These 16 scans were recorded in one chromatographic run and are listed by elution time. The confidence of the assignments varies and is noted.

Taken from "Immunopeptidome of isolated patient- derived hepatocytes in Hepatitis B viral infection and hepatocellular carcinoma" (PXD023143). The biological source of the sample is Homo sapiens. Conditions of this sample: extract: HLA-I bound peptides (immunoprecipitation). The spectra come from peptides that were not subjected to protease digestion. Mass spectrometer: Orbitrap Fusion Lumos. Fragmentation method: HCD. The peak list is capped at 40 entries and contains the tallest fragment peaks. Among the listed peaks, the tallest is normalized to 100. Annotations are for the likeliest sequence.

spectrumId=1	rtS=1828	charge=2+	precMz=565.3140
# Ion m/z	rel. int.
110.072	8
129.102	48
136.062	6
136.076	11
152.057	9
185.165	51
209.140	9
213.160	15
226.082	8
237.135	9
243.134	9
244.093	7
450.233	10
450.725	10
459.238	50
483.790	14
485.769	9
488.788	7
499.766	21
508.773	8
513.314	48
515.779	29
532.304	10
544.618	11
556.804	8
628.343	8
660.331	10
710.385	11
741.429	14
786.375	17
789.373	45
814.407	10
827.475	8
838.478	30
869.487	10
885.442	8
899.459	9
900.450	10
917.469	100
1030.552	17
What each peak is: {"660.33": "y5", "789.37": "y6", "917.47": "y7", "459.24": "y7++", "1030.55": "y8", "515.78": "y8++", "213.16": "b2", "741.43": "b6", "869.49": "b7", "499.77": "b8++", "243.13": "y2-H2O", "899.46": "y7-H2O", "900.45": "y7-NH3", "450.23": "y7-H2O++", "450.73": "y7-NH3++", "185.17": "a2", "556.80": "parent-NH3++", "244.09": "internal-DQ"}
Ranked matches: {"VLKERDQEL": "secure"}

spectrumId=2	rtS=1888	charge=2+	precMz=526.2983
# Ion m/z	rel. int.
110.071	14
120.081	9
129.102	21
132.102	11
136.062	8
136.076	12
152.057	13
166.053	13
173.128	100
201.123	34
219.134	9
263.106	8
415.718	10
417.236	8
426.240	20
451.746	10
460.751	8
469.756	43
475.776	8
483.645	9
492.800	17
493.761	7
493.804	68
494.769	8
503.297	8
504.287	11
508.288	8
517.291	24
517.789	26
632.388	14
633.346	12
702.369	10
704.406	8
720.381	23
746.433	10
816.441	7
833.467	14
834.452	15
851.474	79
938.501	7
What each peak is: {"132.10": "y1", "219.13": "y2", "704.41": "y6", "851.47": "y7", "426.24": "y7++", "475.78": "y8++", "201.12": "b2", "632.39": "b5", "746.43": "b6", "833.47": "b7", "417.24": "b7++", "460.75": "b8++", "834.45": "y7-NH3", "816.44": "b7-NH3", "451.75": "b8-H2O++", "173.13": "a2", "517.29": "parent-H2O++", "517.79": "parent-NH3++", "120.08": "F immonium"}
Ranked matches: {"TVFRKNSSL": "secure"}

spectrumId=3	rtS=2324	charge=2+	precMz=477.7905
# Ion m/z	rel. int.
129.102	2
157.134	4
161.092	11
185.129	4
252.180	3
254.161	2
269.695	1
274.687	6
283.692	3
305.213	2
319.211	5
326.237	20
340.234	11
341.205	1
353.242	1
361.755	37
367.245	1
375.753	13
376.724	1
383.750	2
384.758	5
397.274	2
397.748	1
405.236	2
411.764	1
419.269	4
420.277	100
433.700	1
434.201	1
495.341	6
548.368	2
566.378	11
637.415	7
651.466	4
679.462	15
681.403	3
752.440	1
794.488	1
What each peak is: {"254.16": "b2", "367.25": "b3", "495.34": "b4", "566.38": "b5", "283.69": "b5++", "637.42": "b6", "319.21": "b6++", "375.75": "b7++", "548.37": "b5-H2O", "274.69": "b5-H2O++"}
Ranked matches: {"RPIKAAIGE": "favoured"}

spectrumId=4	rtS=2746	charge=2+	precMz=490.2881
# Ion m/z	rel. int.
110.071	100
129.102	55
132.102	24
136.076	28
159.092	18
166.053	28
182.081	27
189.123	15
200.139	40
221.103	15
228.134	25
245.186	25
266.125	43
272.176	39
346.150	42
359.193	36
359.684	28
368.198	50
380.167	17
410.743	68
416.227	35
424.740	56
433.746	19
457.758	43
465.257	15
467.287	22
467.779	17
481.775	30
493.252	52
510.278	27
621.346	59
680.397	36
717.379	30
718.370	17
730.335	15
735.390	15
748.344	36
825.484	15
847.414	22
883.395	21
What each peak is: {"132.10": "y1", "245.19": "y2", "266.13": "b2", "380.17": "b3", "493.25": "b4", "621.35": "b5", "735.39": "b6", "368.20": "b6++", "424.74": "b7++", "825.48": "y7-NH3", "717.38": "b6-H2O", "359.19": "b6-H2O++", "359.68": "b6-NH3++", "416.23": "b7-NH3++", "465.26": "a4", "481.78": "parent-NH3++", "200.14": "internal-NL-CO", "228.13": "internal-NL", "110.07": "H immonium"}
Ranked matches: {"HQNLKNLL": "secure"}

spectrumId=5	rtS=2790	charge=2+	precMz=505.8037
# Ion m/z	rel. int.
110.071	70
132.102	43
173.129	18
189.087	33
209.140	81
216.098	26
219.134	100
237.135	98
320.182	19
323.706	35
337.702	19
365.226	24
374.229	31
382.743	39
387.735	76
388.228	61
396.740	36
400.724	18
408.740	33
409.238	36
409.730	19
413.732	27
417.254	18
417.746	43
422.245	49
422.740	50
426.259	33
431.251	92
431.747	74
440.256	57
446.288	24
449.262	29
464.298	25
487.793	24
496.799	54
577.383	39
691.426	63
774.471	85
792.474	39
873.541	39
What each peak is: {"132.10": "y1", "219.13": "y2", "320.18": "y3", "774.47": "y7", "873.54": "y8", "237.14": "b2", "365.23": "b3", "464.30": "b4", "577.38": "b5", "691.43": "b6", "792.47": "b7", "396.74": "b7++", "440.26": "b8++", "446.29": "b4-H2O", "337.70": "b6-NH3++", "388.23": "b7-NH3++", "431.25": "b8-H2O++", "431.75": "b8-NH3++", "209.14": "a2", "496.80": "parent-H2O++", "189.09": "internal-TS", "216.10": "internal-NT", "110.07": "H immonium"}
Ranked matches: {"HVKVLNTSL": "secure"}

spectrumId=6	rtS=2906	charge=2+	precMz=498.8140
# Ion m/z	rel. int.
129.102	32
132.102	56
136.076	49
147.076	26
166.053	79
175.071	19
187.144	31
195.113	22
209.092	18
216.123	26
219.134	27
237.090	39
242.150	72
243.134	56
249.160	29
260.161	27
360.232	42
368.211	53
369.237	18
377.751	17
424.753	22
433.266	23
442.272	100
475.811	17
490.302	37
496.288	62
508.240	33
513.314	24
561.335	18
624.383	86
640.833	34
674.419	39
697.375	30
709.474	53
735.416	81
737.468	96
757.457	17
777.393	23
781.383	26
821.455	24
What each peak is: {"132.10": "y1", "260.16": "y2", "496.29": "b4", "624.38": "b5", "737.47": "b6", "369.24": "b6++", "433.27": "b7++", "242.15": "y2-H2O", "243.13": "y2-NH3", "360.23": "b6-H2O++", "424.75": "b7-NH3++", "709.47": "a6", "490.30": "parent-NH3++"}
Ranked matches: {"RPLEKIQL": "favoured", "PRLEKLQL": "outside chance"}
The fragments do not clearly separate these candidates.
Probable second peptide in the scan: SSM[Oxidation]LRVSSL (2+, m/z 498.26): b2 175.07, y2 219.13, y5 561.34, y6 674.42, b7 777.39, y7 821.46

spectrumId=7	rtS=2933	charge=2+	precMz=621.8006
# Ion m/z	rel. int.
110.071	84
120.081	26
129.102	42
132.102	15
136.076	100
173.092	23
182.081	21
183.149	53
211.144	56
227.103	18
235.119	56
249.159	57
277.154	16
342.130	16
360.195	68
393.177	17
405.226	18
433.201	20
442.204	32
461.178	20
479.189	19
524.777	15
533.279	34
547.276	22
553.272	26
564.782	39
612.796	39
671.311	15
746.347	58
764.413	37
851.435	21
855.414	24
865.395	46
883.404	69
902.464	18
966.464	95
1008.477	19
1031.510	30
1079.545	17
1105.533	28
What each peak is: {"360.20": "y3", "764.41": "y7", "1008.48": "y9", "1105.53": "y10", "553.27": "y10++", "235.12": "b2", "479.19": "b4", "746.35": "b7", "883.40": "b8", "442.20": "b8++", "547.28": "b10++", "461.18": "b4-H2O", "671.31": "b6-H2O", "865.40": "b8-H2O", "433.20": "b8-H2O++", "855.41": "a8", "612.80": "parent-H2O++", "183.15": "internal-PI-CO", "211.14": "internal-PI", "227.10": "internal-PE", "342.13": "internal-PED", "405.23": "internal-PIGH", "110.07": "H immonium"}
Ranked matches: {"HPEDPIGHPIM": "secure"}

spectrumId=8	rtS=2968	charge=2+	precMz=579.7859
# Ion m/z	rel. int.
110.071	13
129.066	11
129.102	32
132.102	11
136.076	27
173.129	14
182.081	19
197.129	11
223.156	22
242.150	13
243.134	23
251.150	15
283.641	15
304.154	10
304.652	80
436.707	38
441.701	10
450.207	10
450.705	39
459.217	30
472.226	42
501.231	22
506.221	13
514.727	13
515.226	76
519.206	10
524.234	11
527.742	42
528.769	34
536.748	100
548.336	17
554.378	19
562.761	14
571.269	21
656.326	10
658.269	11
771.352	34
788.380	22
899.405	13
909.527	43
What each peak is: {"132.10": "y1", "656.33": "b7", "771.35": "b8", "899.41": "b9", "242.15": "y2-H2O", "243.13": "y2-NH3", "571.27": "parent-NH3++"}
Ranked matches: {"IPVDSSGDQQL": "probable"}

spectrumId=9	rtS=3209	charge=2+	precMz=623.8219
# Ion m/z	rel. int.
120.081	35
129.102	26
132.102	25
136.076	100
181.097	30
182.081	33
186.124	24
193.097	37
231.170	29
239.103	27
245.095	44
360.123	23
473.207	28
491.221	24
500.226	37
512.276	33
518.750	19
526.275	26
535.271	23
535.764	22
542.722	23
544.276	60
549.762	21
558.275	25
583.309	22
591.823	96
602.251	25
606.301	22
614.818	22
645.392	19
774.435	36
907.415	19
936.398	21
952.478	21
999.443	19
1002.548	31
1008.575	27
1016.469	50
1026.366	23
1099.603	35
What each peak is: {"132.10": "y1", "231.17": "y2", "645.39": "y6", "774.44": "y7", "1002.55": "y9", "1099.60": "y10", "245.10": "b2", "360.12": "b3", "473.21": "b4", "602.25": "b5", "1016.47": "b9", "558.28": "b10++", "181.10": "b2-CH4SO", "952.48": "b9-CH4SO", "999.44": "b9-NH3", "500.23": "b9-NH3++", "549.76": "b10-NH3++", "591.82": "parent-CH4SO++", "614.82": "parent-H2O++", "583.31": "internal-PDIEK"}
Ranked matches: {"M[Oxidation]PDIEKTANVL": "secure"}

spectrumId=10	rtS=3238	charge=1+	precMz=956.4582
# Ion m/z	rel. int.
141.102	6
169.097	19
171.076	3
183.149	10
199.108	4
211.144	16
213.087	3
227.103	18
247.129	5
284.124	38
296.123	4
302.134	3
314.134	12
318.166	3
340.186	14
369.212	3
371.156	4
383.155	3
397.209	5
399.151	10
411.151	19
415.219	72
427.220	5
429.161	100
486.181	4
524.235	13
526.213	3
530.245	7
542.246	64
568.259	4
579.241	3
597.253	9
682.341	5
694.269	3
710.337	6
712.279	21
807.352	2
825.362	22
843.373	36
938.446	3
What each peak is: {"247.13": "y2", "318.17": "y3", "415.22": "y4", "530.25": "y5", "843.37": "y8", "211.14": "b2", "340.19": "b3", "427.22": "b4", "542.25": "b5", "710.34": "b7", "825.36": "b8", "397.21": "y4-H2O", "524.24": "b5-H2O", "807.35": "b8-H2O", "183.15": "a2", "682.34": "a7", "938.45": "parent-H2O", "141.10": "internal-PA-CO", "169.10": "internal-PA", "199.11": "internal-PE-CO", "213.09": "internal-DP", "227.10": "internal-PE", "284.12": "internal-DPA", "296.12": "internal-PES-H2O", "314.13": "internal-PES", "371.16": "internal-SDPA", "399.15": "internal-DPAD", "429.16": "internal-PESD", "526.21": "internal-PESDP", "597.25": "internal-PESDPA"}
Ranked matches: {"IPESDPADL": "secure"}

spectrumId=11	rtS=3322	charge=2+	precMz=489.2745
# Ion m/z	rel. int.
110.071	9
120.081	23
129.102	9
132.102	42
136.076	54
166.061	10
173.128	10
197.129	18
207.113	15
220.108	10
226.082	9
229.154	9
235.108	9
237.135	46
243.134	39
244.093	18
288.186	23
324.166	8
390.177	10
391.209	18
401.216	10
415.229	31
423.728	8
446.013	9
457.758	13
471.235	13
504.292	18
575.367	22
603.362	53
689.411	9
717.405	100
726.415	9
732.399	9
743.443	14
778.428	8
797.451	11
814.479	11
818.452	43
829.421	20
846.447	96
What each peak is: {"132.10": "y1", "743.44": "y6", "814.48": "y7", "235.11": "b2", "391.21": "b3", "504.29": "b4", "603.36": "b5", "717.41": "b6", "846.45": "b7", "423.73": "b7++", "243.13": "y2-H2O", "726.42": "y6-NH3", "797.45": "y7-NH3", "829.42": "b7-NH3", "207.11": "a2", "575.37": "a5", "689.41": "a6", "818.45": "a7", "226.08": "internal-NE-H2O", "244.09": "internal-NE", "136.08": "Y immonium"}
Ranked matches: {"YARLVNEL": "secure"}

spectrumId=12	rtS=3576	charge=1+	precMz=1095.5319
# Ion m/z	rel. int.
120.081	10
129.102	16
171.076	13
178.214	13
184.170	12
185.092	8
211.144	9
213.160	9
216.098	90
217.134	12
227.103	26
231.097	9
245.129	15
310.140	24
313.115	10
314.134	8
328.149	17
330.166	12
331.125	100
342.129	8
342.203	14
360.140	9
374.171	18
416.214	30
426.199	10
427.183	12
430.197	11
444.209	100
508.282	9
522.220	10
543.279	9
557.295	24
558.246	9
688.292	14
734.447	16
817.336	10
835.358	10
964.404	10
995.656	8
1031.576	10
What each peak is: {"216.10": "b2", "331.13": "b3", "444.21": "b4", "557.30": "b5", "522.22": "y5-NH3", "416.21": "a4", "213.16": "internal-IV", "330.17": "internal-TDI", "342.20": "internal-DII"}
Ranked matches: {"NTDIIVGSNY": "probable"}

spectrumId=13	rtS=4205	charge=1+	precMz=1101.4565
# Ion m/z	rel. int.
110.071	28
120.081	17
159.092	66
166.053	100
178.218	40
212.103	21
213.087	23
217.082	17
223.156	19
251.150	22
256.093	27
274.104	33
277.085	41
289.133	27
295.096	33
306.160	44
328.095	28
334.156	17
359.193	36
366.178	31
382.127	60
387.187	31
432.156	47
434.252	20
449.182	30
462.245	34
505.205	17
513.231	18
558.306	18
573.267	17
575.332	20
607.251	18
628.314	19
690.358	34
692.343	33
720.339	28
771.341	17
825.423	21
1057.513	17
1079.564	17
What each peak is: {"166.05": "y1", "295.10": "y2", "382.13": "y3", "334.16": "b2", "449.18": "b3", "607.25": "b5", "720.34": "b6", "277.09": "y2-H2O", "306.16": "a2", "692.34": "a6", "256.09": "internal-DTG-H2O", "274.10": "internal-DTG", "359.19": "internal-TGLS", "387.19": "internal-DTGL", "120.08": "F immonium", "159.09": "W immonium"}
Ranked matches: {"WFDTGLSEM[Oxidation]": "secure"}

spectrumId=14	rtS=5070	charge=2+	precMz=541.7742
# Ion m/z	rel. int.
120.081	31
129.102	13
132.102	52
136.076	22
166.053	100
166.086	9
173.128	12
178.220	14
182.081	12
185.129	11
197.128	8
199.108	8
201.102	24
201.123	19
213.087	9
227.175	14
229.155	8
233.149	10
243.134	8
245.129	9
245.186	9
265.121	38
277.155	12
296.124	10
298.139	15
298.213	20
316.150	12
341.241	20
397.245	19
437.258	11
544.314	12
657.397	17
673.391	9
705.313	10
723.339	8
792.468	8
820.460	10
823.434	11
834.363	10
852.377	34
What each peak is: {"132.10": "y1", "245.13": "b2", "723.34": "b6", "852.38": "b7", "705.31": "b6-H2O", "834.36": "b7-H2O", "298.14": "internal-DVT-H2O", "316.15": "internal-DVT", "120.08": "F immonium", "136.08": "Y immonium"}
Ranked matches: {"FPDVTYEVL": "secure"}

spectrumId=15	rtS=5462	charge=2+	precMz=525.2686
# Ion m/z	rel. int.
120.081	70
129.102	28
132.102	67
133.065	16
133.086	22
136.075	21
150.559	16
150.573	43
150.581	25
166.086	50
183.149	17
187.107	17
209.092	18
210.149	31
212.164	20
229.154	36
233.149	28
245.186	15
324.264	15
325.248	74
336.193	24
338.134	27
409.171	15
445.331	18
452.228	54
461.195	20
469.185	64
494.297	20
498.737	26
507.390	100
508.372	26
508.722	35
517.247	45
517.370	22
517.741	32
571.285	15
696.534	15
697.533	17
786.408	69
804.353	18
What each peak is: {"132.10": "y1", "494.30": "y4", "209.09": "b2", "338.13": "b3", "409.17": "b4", "120.08": "F immonium"}
Ranked matches: {"[Gln->pyro-Glu]-QPEAFFSKL": "secure"}

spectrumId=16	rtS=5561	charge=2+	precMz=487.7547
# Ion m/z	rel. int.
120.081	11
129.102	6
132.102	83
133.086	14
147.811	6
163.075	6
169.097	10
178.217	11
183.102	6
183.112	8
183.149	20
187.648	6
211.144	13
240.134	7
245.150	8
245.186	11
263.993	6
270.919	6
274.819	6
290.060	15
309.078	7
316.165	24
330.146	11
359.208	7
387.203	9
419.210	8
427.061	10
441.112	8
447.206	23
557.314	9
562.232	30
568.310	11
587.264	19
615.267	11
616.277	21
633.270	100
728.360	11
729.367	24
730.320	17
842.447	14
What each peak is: {"132.10": "y1", "245.19": "y2", "169.10": "b2", "240.13": "b3", "387.20": "b4", "633.27": "b6", "730.32": "b7", "359.21": "a4", "183.15": "internal-PL-CO", "211.14": "internal-PL", "316.17": "internal-PAF", "447.21": "internal-PAFM", "562.23": "internal-PAFMD", "120.08": "F immonium"}
Ranked matches: {"APAFMDPLL": "secure"}